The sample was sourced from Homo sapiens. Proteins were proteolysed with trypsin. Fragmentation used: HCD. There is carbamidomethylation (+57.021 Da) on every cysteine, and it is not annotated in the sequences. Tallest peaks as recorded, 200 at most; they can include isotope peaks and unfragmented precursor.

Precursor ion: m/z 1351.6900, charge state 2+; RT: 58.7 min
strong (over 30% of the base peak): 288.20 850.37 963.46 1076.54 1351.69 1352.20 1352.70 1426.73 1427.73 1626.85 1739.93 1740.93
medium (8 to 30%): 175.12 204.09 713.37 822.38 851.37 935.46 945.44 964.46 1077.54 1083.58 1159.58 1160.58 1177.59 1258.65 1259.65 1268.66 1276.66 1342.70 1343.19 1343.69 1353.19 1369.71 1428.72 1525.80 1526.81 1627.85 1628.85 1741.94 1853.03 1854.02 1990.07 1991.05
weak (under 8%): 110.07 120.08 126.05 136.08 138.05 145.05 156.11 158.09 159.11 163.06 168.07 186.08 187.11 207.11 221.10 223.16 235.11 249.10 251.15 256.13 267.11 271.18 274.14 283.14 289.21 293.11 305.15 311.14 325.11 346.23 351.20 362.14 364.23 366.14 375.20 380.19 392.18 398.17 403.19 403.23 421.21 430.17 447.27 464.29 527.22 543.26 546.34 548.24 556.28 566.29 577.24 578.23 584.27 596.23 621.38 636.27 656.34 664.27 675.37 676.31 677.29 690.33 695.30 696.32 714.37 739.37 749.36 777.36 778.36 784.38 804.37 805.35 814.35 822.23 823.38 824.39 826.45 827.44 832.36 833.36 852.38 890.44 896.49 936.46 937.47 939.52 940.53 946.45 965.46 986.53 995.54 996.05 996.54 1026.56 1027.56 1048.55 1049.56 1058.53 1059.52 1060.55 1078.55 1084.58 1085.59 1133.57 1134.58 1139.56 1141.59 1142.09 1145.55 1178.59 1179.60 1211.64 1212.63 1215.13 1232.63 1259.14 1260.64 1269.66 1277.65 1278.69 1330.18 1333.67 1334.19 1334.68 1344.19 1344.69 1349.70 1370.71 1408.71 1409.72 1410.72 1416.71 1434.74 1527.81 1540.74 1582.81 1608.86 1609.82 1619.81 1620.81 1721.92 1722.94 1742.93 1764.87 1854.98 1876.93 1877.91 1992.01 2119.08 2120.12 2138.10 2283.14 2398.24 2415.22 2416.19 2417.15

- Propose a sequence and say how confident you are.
  1. SVSFYEHIITVGTGQGSLLFYDIR [99%]

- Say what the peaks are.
  m/z 1352.20: p^2+ isotope
m/z 288.20: y2
m/z 1351.69: p^2+
m/z 1426.73: y13
m/z 963.46: b8
m/z 850.37: b7
m/z 1352.70: p^2+ 2nd isotope
m/z 1739.93: y16
m/z 1626.85: y15
m/z 1427.73: y13 isotope
m/z 1076.54: b9
m/z 1740.93: y16 isotope
m/z 1627.85: y15 isotope
m/z 964.46: b8 isotope
m/z 1258.65: y22^2+
m/z 822.38: a7
m/z 1525.80: y14
m/z 851.37: b7 isotope
m/z 1159.58: b10-H2O
m/z 175.12: y1
m/z 1077.54: b9 isotope
m/z 1853.03: y17
m/z 1268.66: y11
m/z 935.46: a8
m/z 1854.02: y17 isotope
m/z 1741.94: y16 2nd isotope
m/z 1343.19: p-H2O^2+ isotope
m/z 1083.58: y9
m/z 713.37: y5
m/z 1990.07: y18
m/z 1276.66: b11
m/z 1526.81: y14 isotope
m/z 1369.71: y12
m/z 1160.58: b10-H2O isotope
m/z 945.44: b8-H2O
m/z 1177.59: b10
m/z 1343.69: p-H2O^2+ 2nd isotope
m/z 1342.70: p-H2O^2+
m/z 1628.85: y15 2nd isotope
m/z 832.36: b7-H2O
m/z 289.21: y2 isotope
m/z 826.45: y6
m/z 823.38: a7 isotope
m/z 110.07: immonium H
m/z 995.54: y18^2+
m/z 1269.66: y11 isotope
m/z 936.46: a8 isotope
m/z 566.29: y4
m/z 996.05: y18^2+ isotope
m/z 1277.65: b11 isotope
m/z 1333.67: b12
m/z 833.36: b7-H2O isotope
m/z 223.16: int(HI-CO)
m/z 380.19: int(EHI)
m/z 1370.71: y12 isotope
m/z 403.19: b4-H2O
m/z 714.37: y5 isotope
m/z 1178.59: b10 isotope
m/z 267.11: int(EH)
m/z 430.17: int(YEH)
m/z 256.13: b3-H2O
m/z 403.23: y3
m/z 695.30: b6-H2O
m/z 251.15: int(HI)
m/z 946.45: b8-H2O isotope
m/z 1211.64: y10
m/z 965.46: b8 2nd isotope
m/z 852.38: b7 2nd isotope
m/z 543.26: int(YEHI)
m/z 271.18: y2-NH3
m/z 1058.53: b9-H2O
m/z 159.11: a2
m/z 1084.58: y9 isotope
m/z 1344.19: p-H2O^2+ 3rd isotope
m/z 1334.68: b12 isotope
m/z 1259.14: y22^2+ isotope
m/z 1078.55: b9 2nd isotope
m/z 274.14: b3
m/z 187.11: b2
m/z 136.08: immonium Y
m/z 577.24: int(FYEH)
m/z 996.54: y18^2+ 2nd isotope
m/z 584.27: b5
m/z 120.08: immonium F
m/z 1215.13: y21^2+
m/z 1026.56: y8
m/z 293.11: int(YE)
m/z 1721.92: y16-H2O
m/z 1142.09: y20^2+ isotope
m/z 939.52: y7
m/z 1527.81: y14 2nd isotope
m/z 1141.59: y20^2+
m/z 556.28: a5
m/z 207.11: int(SF-CO)
m/z 940.53: y7 isotope
m/z 1416.71: b13-H2O
m/z 1609.82: y15-NH3
m/z 158.09: y1-NH3
m/z 1619.81: b15
m/z 249.10: int(EH-H2O)
m/z 421.21: b4
m/z 1027.56: y8 isotope
m/z 364.23: int(HII)
m/z 398.17: int(SFY)
m/z 1876.93: b18
m/z 1048.55: a9
m/z 1620.81: b15 isotope
m/z 827.44: y6 isotope
m/z 235.11: int(SF)
m/z 824.39: a7 2nd isotope
m/z 1434.74: b13
m/z 283.14: int(FY-CO)
m/z 311.14: int(FY)
m/z 1742.93: y16 3rd isotope
m/z 2283.14: b21-NH3
m/z 527.22: int(SFYE)
m/z 937.47: a8 2nd isotope
m/z 392.18: int(YDI)
m/z 1085.59: y9 2nd isotope
m/z 1212.63: y10 isotope
m/z 1179.60: b10 2nd isotope

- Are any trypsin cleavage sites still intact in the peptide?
  No.

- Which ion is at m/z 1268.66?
  Peak m/z 1268.66 -> y11: the last 11 residues (GQGSLLFYDIR), charge 1+.

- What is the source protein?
  DDB1- and CUL4-associated factor 12 (DCAF12, Q5T6F0), residues 345 to 368.

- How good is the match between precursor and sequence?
  The error is -3.6 ppm relative to the theoretical m/z of 1351.6949.